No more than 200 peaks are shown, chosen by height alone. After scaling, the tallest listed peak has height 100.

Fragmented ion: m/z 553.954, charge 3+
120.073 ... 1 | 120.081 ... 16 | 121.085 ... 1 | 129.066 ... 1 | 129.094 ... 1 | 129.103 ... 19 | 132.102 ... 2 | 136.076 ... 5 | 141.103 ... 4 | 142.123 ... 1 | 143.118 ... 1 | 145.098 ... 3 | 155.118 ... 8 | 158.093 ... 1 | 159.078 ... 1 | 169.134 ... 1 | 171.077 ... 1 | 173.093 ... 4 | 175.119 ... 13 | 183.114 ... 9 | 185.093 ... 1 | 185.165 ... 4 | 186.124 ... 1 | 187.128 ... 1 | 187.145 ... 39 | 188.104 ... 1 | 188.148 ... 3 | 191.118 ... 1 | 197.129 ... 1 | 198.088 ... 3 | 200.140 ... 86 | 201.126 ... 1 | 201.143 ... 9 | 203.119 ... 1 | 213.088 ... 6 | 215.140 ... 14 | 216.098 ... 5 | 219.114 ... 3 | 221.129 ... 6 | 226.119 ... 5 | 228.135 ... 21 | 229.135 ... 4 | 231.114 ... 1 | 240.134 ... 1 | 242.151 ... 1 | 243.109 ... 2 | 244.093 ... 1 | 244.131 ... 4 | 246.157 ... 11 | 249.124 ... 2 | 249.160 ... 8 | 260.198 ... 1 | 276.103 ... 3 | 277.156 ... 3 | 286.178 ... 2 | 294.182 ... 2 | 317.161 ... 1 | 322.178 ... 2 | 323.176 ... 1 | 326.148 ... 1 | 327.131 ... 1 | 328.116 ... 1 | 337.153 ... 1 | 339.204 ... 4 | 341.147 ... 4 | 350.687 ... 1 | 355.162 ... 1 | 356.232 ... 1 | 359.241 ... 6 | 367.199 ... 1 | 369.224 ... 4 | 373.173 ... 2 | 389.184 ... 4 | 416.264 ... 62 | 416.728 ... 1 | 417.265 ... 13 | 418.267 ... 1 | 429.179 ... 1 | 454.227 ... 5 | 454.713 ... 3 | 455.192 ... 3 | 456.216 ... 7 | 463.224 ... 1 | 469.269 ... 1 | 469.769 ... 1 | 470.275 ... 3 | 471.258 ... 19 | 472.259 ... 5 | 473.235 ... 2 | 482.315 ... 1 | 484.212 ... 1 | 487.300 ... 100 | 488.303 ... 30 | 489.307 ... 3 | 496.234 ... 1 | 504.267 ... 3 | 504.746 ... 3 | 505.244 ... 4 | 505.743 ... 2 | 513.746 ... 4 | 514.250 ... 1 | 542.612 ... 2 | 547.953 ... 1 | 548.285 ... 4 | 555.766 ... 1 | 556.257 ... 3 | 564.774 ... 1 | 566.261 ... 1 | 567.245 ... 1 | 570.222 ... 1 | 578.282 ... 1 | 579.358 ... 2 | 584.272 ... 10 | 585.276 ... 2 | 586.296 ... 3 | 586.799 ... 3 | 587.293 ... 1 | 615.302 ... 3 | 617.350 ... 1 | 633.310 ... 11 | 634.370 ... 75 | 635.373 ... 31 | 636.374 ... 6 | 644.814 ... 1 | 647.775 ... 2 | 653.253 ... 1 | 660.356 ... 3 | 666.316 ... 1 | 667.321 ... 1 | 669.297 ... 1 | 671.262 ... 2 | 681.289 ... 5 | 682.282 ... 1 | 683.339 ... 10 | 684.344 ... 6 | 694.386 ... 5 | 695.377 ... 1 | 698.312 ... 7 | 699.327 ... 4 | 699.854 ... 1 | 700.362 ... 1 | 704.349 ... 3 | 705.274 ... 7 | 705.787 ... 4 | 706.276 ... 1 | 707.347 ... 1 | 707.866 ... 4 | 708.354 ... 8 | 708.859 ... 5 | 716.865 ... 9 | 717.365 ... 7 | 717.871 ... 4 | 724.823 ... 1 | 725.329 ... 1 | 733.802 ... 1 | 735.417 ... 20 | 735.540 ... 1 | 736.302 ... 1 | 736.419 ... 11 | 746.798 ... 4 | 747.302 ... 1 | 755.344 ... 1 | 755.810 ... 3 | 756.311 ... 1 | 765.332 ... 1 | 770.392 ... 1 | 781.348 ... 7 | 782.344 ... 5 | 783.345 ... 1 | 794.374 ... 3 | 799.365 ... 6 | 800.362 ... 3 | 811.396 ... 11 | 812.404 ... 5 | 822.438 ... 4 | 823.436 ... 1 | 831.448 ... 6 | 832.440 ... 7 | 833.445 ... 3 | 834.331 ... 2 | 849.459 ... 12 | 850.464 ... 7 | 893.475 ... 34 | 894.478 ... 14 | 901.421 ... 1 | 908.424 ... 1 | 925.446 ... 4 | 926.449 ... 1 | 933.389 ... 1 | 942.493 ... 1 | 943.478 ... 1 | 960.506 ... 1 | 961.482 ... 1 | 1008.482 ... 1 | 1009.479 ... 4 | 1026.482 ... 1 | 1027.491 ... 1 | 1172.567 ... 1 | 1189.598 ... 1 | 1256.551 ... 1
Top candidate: NIKDPDQNTFAGLAR (prob. 99%)
Modified residues: none
Calculated monoisotopic mass: 1658.8376 Da
Cleavages seen: 12 of 14
Neutral mass: 1658.840 Da
Stretches of unproven order: N1-I2, P5-D6
Matched peaks: 175.119 y1, 246.157 y2, 359.241 y3, 416.264 y4, 487.300 y5, 634.370 y6, 735.417 y7, 849.459 y8, 1189.598 y11, 716.865 y13++, 228.135 b2, 356.232 b3, 471.258 b4, 683.339 b6, 811.396 b7, 925.446 b8, 463.224 b8++, 1026.482 b9, 513.746 b9++, 158.093 y1-NH3, 470.275 y5-NH3, 831.448 y8-H2O, 832.440 y8-NH3, 1172.567 y11-NH3, 586.296 y11-H2O++, 707.866 y13-H2O++, 708.354 y13-NH3++, 339.204 b3-NH3, 454.227 b4-NH3, 666.316 b6-NH3, 794.374 b7-NH3, 454.713 b8-NH3++, 1008.482 b9-H2O, 504.746 b9-H2O++, 578.282 b10-H2O++, 200.140 a2, 547.953 prec-H2O+++, 548.285 prec-NH3+++, 129.066 internal AG, 185.093 internal DP-CO, 188.104 internal NT-CO, 191.118 internal FA-CO, 198.088 internal NT-H2O, 213.088 internal DP, 216.098 internal NT, 219.114 internal FA, 221.129 internal TF-CO, 231.114 internal TF-H2O, 242.151 internal AGL, 243.109 internal QN, 244.093 internal DQ, 244.131 internal KD, 249.124 internal TF, 328.116 internal DPD, 341.147 internal PDQ, 455.192 internal PDQN, 120.081 F immonium, 121.085 F immonium isotope, 201.143 a2 isotope, 417.265 y4 isotope, 418.267 y4 2nd isotope, 472.259 b4 isotope, 488.303 y5 isotope, 489.307 y5 2nd isotope, 505.244 b9-H2O++ isotope, 505.743 b9-H2O++ 2nd isotope, 514.250 b9++ isotope, 586.799 y11-H2O++ isotope, 635.373 y6 isotope, 636.374 y6 2nd isotope, 667.321 b6-NH3 isotope, 684.344 b6 isotope, 708.859 y13-NH3++ isotope, 717.365 y13++ isotope, 717.871 y13++ 2nd isotope, 736.419 y7 isotope, 812.404 b7 isotope, 833.445 y8-NH3 isotope, 850.464 y8 isotope, 926.449 b8 isotope, 1027.491 b9 isotope

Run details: Sample organism: Homo sapiens. MS/MS fragmentation: HCD.